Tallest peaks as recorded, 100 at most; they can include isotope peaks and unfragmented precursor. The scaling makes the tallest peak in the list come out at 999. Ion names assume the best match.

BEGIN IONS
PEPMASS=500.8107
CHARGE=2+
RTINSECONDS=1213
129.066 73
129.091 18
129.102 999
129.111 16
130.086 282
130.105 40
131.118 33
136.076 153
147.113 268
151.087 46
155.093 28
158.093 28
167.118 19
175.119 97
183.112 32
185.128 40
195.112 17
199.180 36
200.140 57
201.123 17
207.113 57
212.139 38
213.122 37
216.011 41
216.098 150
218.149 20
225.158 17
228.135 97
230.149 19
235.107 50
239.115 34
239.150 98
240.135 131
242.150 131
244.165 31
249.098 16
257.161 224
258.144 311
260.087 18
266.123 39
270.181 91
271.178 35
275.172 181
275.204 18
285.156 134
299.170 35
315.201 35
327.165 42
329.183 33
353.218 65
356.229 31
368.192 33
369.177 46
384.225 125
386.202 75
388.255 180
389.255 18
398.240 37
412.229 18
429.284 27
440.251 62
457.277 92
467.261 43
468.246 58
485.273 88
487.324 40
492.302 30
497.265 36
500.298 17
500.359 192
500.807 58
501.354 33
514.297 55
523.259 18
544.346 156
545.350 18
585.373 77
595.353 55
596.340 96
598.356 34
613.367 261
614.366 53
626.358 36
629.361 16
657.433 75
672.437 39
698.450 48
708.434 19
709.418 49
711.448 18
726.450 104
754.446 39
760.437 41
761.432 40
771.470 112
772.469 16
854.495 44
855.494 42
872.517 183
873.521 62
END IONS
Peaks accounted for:
* 129.102 = y1-H2O
* 258.144 = y2-NH3
* 130.086 = y1-NH3
* 147.113 = y1
* 613.367 = b6
* 257.161 = y2-H2O
* 872.517 = y8
* 275.172 = y2
* 388.255 = y3
* 544.346 = y5
* 216.098 = int. TN
* 285.156 = int. NLG
* 242.150 = int. IQ
* 384.225 = int. NLGV
* 771.470 = y7
* 726.450 = b7
* 228.135 = int. NL
* 596.340 = b6-NH3
* 457.277 = b4
* 270.181 = int. LGV
* 585.373 = a6
* 657.433 = y6
* 386.202 = int. TNLG
* 873.521 = y8 isotope
* 440.251 = b4-NH3
* 500.807 = prec++
* 200.140 = int. NL-CO
* 595.353 = b6-H2O
* 514.297 = b5
* 614.366 = b6 isotope
* 709.418 = b7-NH3
* 327.165 = b3-NH3
* 130.105 = y1-H2O isotope
* 487.324 = y4
* 754.446 = y7-NH3
* 212.139 = b2-H2O
* 398.240 = int. GVIQ
* 213.122 = b2-NH3
* 497.265 = b5-NH3
* 329.183 = int. TNL
* 244.165 = y4++
* 492.302 = prec-NH3++
* 429.284 = a4
* 230.149 = b2
* 708.434 = b7-H2O
* 545.350 = y5 isotope
* 389.255 = y3 isotope
* 772.469 = y7 isotope
Rank 1: KTNLGVIQK (prob. 0.99)
Mods: none
Backbone bonds with an ion: 8 of 8
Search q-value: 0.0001
Protein: Protein-glutamine gamma-glutamyltransferase 4 (Tgm4, Q8BZH1)
Residues: 506-514
Taxon: Mus musculus
Residues the ladder does not order: none

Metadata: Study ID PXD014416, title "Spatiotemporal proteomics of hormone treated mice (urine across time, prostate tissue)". Source species: Mus musculus. Urine: 3 kDa filter, urea in-solution trypsin digestion, C18 desalting. Prostate: SDS/deoxycholate homogenization, 30 kDa filter-aided trypsin digestion, SCX and C18 cleanup. NanoLC C18, Q Exactive HF, top-15 DDA HCD, label-free. Digestion was done with trypsin. For these spectra the fragmentation method was HCD.